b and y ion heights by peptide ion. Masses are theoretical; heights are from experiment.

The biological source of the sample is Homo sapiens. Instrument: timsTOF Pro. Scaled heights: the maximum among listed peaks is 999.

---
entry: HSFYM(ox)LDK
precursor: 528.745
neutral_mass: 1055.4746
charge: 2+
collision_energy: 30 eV
mz_array: [372.167,522.259,535.230,682.265,685.323,795.349,832.391,919.423]
intensity_array: [989,362,627,715,989,999,441,568]
ion: ["b3","y4","b4","b5","y5","b6","y6","y7"]

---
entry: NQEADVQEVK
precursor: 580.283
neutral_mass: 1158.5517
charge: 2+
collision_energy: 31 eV
mz_array: [372.151,375.224,602.351,717.378,785.342,788.415,917.457,1045.516]
intensity_array: [659,680,999,673,430,375,853,284]
ion: ["b3","y3","y5","y6","b7","y7","y8","y9"]

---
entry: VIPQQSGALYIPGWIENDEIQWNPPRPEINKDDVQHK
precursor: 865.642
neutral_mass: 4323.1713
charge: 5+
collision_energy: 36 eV
mz_array: [492.249,626.326,710.383,836.942,893.963,894.504,987.003,1057.568,1107.574,1170.652]
intensity_array: [580,218,910,830,620,508,999,483,370,653]
ion: ["y8^2","y5","b7","y14^2","y15^2","b9","y16^2","b10","y18^2","b11"]